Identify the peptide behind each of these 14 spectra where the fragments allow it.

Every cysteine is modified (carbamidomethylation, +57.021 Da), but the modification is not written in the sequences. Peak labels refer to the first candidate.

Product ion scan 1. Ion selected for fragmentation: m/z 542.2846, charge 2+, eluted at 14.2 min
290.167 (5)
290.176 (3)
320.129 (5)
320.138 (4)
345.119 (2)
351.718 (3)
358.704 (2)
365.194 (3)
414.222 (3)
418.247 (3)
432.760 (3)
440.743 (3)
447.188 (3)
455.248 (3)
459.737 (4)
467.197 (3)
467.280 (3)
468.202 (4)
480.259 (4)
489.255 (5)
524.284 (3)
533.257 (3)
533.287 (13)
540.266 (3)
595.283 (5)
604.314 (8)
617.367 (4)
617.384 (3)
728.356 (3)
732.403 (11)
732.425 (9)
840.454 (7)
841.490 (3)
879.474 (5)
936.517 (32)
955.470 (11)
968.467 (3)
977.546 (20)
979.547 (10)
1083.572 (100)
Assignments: 418.247 (y3) | 617.367 (y5) | 732.403 (y6) | 879.474 (y7) | 467.197 (b4) | 595.283 (b5) | 459.737 (y8-H2O++) | 533.287 (prec-H2O++)
Proposed peptide: FGFDKADRK
ID confidence: strong, 90%
Close rivals: none in contention
Stretches of unproven order: F1-G2, D7-K9

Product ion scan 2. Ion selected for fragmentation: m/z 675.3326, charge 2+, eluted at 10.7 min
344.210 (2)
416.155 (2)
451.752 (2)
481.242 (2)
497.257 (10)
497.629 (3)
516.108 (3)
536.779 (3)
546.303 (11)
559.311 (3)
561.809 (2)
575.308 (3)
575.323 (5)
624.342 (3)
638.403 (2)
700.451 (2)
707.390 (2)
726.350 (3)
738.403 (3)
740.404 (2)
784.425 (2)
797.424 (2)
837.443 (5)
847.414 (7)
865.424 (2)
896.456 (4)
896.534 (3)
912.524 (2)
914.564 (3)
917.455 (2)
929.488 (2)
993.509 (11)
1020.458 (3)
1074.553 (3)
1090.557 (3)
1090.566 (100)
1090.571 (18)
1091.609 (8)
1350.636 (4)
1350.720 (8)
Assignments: 575.308 (y5) | 896.456 (y8) | 993.509 (y9) | 497.257 (y9++) | 1090.557 (y10) | 536.779 (y10-H2O++)
Proposed peptide: CVPPGTYGNKEK
ID confidence: strong, 90%
Close rivals: none in contention
Stretches of unproven order: C1-V2, G5-Y7, G8-K12

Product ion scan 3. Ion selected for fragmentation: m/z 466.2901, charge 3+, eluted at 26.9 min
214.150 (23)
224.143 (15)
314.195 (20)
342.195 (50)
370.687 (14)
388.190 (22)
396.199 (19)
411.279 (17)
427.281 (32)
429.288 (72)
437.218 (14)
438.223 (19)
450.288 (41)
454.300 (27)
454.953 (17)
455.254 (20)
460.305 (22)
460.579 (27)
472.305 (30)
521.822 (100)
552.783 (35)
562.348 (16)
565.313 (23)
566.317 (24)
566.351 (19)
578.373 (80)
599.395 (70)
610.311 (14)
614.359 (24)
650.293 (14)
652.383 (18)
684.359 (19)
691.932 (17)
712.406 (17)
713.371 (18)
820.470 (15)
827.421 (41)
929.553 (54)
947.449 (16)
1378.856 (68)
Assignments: 429.288 (y4) | 599.395 (y6) | 929.553 (y9) | 521.822 (y10++) | 224.143 (b2-H2O)
Proposed peptide: QLIISDKGLPGKK
ID confidence: strong, 90%
Close rivals: none in contention
Stretches of unproven order: Q1-I3, S5-K7, G8-L9, P10-K13

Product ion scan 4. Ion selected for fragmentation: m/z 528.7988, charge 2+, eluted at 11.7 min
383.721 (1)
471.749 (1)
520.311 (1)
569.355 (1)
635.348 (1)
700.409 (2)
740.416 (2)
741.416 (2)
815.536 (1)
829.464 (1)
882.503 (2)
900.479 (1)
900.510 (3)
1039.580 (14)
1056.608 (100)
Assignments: 700.409 (y7) | 829.464 (y8) | 900.479 (y9) | 740.416 (b7)
Proposed peptide: RAEVLGNAAR
ID confidence: strong, 90%
Close rivals: none in contention
Stretches of unproven order: V4-N7, A8-R10

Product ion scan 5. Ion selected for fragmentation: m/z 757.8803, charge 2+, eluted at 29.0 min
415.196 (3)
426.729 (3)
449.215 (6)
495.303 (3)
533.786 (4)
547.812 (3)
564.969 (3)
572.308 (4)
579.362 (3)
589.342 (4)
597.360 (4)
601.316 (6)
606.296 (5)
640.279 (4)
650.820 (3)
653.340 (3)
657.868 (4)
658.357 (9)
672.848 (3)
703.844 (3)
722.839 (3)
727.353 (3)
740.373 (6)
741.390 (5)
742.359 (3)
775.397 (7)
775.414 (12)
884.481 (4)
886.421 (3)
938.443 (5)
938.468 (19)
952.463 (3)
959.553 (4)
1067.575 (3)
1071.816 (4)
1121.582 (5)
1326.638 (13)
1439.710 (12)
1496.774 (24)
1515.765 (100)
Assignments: 589.342 (y5) | 775.397 (y7) | 938.468 (y8) | 533.786 (y9++) | 449.215 (b4) | 740.373 (b6) | 572.308 (y5-NH3)
Proposed peptide: EAFTKYGEVVDTR
ID confidence: strong, 90%
Close rivals: none in contention
Stretches of unproven order: E1-T4, G7-E8, V9-R13

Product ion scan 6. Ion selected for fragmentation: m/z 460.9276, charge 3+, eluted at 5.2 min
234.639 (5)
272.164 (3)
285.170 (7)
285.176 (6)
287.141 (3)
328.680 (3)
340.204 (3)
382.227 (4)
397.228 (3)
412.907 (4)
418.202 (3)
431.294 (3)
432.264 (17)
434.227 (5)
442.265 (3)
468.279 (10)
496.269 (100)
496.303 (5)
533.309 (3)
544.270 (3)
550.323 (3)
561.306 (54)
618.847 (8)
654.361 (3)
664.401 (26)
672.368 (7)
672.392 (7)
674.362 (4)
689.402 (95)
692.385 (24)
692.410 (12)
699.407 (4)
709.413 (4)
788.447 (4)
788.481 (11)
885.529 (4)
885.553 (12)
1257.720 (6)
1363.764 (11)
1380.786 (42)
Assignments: 432.264 (y3) | 561.306 (y4) | 689.402 (y5) | 788.481 (y6) | 885.529 (y7) | 285.170 (b3) | 382.227 (b4) | 496.269 (b5) | 692.385 (b7) | 287.141 (y2-NH3) | 672.368 (y5-NH3) | 664.401 (a7) | 1380.786 (prec)
Proposed peptide: GARPNPVKEKER
ID confidence: very strong, 99%
Close rivals: none in contention
Stretches of unproven order: G1-R3, K10-R12

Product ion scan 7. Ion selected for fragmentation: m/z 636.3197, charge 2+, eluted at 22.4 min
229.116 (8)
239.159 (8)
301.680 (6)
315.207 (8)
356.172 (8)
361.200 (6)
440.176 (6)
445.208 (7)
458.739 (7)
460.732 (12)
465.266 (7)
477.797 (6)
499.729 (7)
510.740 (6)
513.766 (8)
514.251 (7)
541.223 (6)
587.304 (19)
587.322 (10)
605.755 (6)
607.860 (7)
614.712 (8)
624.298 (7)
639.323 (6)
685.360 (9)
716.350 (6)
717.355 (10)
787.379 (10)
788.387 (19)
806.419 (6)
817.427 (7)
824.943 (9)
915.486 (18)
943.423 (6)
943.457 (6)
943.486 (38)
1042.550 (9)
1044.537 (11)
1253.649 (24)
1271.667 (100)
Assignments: 361.200 (y2) | 587.304 (y4) | 716.350 (y5) | 787.379 (y6) | 915.486 (y7) | 229.116 (b2) | 685.360 (b6) | 513.766 (y8-NH3++)
Proposed peptide: DIQKAEPEWR
ID confidence: very strong, 99%
Close rivals: none in contention
Stretches of unproven order: D1-I2, P7-E8, W9-R10

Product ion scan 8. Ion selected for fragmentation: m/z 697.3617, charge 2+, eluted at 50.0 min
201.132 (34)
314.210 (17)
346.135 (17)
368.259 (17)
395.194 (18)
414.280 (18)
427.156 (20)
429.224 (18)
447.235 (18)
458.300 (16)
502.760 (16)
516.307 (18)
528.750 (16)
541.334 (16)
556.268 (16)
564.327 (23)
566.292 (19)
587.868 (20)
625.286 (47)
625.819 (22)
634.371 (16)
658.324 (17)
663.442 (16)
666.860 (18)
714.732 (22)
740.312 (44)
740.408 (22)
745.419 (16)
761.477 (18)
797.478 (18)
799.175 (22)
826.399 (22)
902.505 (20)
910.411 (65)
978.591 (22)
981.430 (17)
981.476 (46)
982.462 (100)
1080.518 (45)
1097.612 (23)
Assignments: 625.286 (y5) | 740.312 (y6) | 910.411 (y8) | 981.430 (y9) | 1080.518 (y10) | 314.210 (b3) | 541.334 (b6)
Proposed peptide: TVIVAGLDGDFMR
ID confidence: very strong, 99%
Close rivals: none in contention
Stretches of unproven order: T1-I3, G9-R13

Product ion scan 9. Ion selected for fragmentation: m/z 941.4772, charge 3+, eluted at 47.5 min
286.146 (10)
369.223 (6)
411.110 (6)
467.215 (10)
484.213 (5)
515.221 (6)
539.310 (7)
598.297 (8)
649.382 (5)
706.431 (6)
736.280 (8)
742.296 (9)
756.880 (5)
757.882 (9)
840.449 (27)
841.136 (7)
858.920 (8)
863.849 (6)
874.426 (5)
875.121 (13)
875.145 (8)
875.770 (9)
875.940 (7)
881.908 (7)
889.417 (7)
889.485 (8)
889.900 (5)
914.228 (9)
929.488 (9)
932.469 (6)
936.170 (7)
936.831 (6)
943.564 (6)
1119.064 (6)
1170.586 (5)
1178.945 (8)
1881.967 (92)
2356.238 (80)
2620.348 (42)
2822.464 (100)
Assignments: 2356.238 (y21) | 2620.348 (y23) | 467.215 (b4) | 756.880 (b14-H2O++)
Proposed peptide: TTTYPALCVHSLSVYANDIQTSPKR
ID confidence: weak, 60%
Close rivals: none in contention

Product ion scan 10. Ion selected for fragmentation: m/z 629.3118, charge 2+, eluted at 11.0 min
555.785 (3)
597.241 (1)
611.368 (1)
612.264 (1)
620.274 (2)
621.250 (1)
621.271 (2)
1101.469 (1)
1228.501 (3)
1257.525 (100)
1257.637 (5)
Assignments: 555.785 (y9++)
Proposed peptide: FHEEDPEVKK
ID confidence: weak, 60%
Close rivals: none in contention

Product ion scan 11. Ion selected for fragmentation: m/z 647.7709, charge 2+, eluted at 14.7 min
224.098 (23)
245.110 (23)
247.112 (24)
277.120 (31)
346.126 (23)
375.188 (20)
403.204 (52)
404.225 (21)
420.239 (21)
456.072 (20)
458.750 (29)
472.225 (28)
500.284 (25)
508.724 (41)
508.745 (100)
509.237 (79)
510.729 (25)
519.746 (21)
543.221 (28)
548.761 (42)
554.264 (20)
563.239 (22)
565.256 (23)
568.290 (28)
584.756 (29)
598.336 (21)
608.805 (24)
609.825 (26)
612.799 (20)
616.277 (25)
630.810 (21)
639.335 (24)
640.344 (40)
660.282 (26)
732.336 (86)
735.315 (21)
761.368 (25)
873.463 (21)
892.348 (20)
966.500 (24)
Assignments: 732.336 (y6) | 892.348 (y7) | 510.729 (y8++) | 403.204 (b3) | 563.239 (b4) | 660.282 (b5) | 247.112 (a2)
Proposed peptide: [Gln->pyro-Glu]-QYKCPPCCAK
ID confidence: strong, 90%
Close rivals: none in contention
Stretches of unproven order: Q1-Y2, P6-K10

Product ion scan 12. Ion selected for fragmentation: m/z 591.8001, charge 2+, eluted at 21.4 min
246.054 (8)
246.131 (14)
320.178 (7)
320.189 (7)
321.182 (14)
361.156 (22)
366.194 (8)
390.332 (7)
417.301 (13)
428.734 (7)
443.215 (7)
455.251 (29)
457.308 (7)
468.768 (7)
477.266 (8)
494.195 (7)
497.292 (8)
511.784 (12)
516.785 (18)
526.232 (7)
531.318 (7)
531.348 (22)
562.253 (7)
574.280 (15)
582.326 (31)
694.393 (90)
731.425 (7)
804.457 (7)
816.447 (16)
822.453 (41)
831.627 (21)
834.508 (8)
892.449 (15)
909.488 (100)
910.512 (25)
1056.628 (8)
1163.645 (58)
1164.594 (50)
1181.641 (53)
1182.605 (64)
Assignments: 531.318 (y4) | 694.393 (y5) | 822.453 (y6) | 909.488 (y7) | 455.251 (y7++) | 511.784 (y8++) | 361.156 (b3) | 804.457 (y6-H2O) | 892.449 (y7-NH3) | 246.131 (a2) | 1182.605 (prec) | 494.195 (int. SQYD)
Proposed peptide: CLSQYDKLR
ID confidence: very strong, 99%
Close rivals: none in contention
Stretches of unproven order: D6-R9

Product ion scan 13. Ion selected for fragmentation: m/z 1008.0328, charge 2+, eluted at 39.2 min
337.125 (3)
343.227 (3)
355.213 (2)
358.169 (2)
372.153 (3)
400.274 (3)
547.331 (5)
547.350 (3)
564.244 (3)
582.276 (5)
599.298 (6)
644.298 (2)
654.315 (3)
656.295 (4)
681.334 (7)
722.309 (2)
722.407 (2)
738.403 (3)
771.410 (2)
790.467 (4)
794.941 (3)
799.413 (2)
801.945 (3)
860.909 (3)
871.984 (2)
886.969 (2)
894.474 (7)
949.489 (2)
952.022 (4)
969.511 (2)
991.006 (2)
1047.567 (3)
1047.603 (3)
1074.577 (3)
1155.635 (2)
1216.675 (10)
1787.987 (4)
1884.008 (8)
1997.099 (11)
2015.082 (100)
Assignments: 547.331 (y5) | 1216.675 (y12) | 894.474 (y18++) | 969.511 (b10) | 799.413 (b16-H2O++)
Proposed peptide: INGEANVTAVNAAKDFGVPK
ID confidence: weak, 60%
Close rivals: none in contention

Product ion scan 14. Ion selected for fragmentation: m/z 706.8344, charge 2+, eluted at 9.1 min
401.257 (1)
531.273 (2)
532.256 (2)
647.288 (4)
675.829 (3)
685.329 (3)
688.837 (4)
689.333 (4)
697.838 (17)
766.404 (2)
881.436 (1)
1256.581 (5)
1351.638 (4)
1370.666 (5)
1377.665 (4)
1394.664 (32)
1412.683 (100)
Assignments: 766.404 (y6) | 881.436 (y7) | 532.256 (b4) | 647.288 (b5) | 697.838 (prec-H2O++)
Proposed peptide: PRYDDRYGNTR
ID confidence: weak, 60%
Close rivals: none in contention

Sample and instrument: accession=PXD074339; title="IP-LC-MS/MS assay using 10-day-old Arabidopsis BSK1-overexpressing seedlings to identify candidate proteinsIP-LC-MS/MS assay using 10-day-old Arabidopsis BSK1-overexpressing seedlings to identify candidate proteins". The sample derives from Arabidopsis thaliana. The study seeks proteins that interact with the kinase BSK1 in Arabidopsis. Seedling proteins extracted in sucrose/Tris buffer, anti-GFP magnetic bead immunoprecipitation, DTT reduction, iodoacetamide alkylation, trypsin digestion; Easy-nLC 1200 coupled to timsTOF Pro LC-MS/MS. Proteins were subjected to digestion with trypsin. Recorded with CID fragmentation (instrument: timsTOF Pro).